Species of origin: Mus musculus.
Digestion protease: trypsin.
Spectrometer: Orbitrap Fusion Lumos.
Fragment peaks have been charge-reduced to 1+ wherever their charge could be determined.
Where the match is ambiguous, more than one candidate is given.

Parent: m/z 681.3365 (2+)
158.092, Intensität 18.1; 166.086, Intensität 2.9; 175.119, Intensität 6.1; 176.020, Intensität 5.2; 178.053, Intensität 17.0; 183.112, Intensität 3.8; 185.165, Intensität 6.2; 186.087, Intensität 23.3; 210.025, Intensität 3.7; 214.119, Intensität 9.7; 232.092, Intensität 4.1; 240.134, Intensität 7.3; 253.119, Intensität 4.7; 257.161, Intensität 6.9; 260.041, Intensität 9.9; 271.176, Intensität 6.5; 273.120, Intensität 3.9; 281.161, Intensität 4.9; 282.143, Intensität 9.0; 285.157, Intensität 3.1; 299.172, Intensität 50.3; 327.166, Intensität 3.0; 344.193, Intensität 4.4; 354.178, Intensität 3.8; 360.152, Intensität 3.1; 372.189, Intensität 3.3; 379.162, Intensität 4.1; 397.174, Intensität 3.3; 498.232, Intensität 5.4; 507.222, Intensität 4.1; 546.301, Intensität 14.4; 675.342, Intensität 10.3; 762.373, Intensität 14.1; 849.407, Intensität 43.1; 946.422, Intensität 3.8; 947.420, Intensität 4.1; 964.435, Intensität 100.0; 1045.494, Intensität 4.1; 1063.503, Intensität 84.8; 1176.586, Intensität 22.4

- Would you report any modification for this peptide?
  No modification to report.

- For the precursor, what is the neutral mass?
  Taking the proton mass 1.00728 off the m/z and then multiplying by 2 gives 1360.658 Da.

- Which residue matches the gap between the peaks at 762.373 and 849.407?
  The gap comes to 87.034. The residue that fits is serine (S), residue mass 87.032.

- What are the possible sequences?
  #1 NALVDSSEGSGAVR [secure]

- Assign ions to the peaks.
  158.092 a2, 175.119 y1, 186.087 b2, 257.161 y2-NH3, 271.176 a3, 273.120 int GSGA, 281.161 b3-H2O, 282.143 b3-NH3, 299.172 b3, 546.301 y6, 675.342 y7, 762.373 y8, 849.407 y9, 946.422 y10-H2O, 947.420 y10-H2O iso1, 964.435 y10, 1045.494 y11-H2O, 1063.503 y11, 1176.586 y12

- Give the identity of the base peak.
  m/z 964.435 is identified as y10, representing the last 10 residues (DSSEGSGAVR), charge 1+.